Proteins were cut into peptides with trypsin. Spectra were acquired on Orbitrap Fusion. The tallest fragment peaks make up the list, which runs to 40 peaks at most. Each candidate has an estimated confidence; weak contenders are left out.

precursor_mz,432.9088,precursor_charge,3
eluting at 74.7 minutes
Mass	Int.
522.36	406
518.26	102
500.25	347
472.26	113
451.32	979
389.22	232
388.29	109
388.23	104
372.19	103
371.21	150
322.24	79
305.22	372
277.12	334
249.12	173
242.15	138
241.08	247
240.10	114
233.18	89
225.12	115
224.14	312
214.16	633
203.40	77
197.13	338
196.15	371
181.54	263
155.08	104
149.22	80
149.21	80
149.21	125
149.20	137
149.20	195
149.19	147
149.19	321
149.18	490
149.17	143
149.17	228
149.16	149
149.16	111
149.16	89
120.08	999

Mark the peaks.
{"120.08": "immonium F", "451.32": "y1", "214.16": "a2", "522.36": "y2", "305.22": "cleaved tag", "500.25": "b4-H2O", "277.12": "int(FE)", "224.14": "b2-H2O", "389.22": "b3", "249.12": "int(FE-CO)", "371.21": "b3-H2O", "242.15": "b2", "225.12": "b2-NH3", "372.19": "b3-NH3", "518.26": "b4"}

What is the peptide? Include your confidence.
QLFEEQAK[TMTpro] (confidence 99%)

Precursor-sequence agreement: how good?
Computed m/z 432.9088, giving 0.0 ppm error.